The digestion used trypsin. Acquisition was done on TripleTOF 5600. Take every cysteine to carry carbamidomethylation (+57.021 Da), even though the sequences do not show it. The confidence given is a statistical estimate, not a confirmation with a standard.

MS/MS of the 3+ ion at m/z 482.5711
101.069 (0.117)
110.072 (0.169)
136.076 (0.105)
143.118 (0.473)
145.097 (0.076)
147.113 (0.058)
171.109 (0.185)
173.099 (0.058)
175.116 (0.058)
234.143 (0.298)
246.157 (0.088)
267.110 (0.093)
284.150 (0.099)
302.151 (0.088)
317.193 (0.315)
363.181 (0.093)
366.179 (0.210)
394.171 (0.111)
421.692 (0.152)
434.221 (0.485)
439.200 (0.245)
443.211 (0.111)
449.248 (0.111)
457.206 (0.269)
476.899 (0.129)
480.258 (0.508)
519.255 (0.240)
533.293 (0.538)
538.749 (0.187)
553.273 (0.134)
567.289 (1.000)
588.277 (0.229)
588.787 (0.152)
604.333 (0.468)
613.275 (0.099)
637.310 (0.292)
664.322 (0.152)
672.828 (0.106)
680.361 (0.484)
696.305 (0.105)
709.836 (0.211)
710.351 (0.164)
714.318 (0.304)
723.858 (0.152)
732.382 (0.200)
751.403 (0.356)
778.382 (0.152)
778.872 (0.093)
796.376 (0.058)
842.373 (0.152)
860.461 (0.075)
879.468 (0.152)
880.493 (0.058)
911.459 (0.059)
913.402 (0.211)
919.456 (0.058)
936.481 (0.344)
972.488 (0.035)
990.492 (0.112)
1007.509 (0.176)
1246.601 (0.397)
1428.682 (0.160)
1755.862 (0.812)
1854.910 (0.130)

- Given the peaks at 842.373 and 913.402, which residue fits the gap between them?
  A residue mass of 71.037, that of alanine (A), matches the observed gap of 71.029.

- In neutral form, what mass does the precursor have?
  The value is 1444.691 Da, the product of (m/z − 1.00728) and 3.

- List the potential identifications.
  1) TAEHFQQAVAESK (confidence 99%)

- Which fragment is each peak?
  Imm-Q 101.069
Imm-H 110.072
a2 145.097
y1 147.113
y2 234.143
y3 363.181
b7^2 421.692
y4 434.221
b4 439.200
b8^2 457.206
prec-17^3 476.899
y5 533.293
y6 604.333
y11^2 637.310
y12-17^2 664.322
y12^2 672.828
b6-18 696.305
b6 714.318
y7 732.382
b7 842.373
y8 860.461
b8 913.402
y9-17 990.492
y9 1007.509

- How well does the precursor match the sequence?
  m/z calculated: 482.5722. Resulting error: -2.2 ppm.

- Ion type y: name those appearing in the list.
  y1, y2, y3, y4, y5, y6, y7, y8, y9, y11 and y12.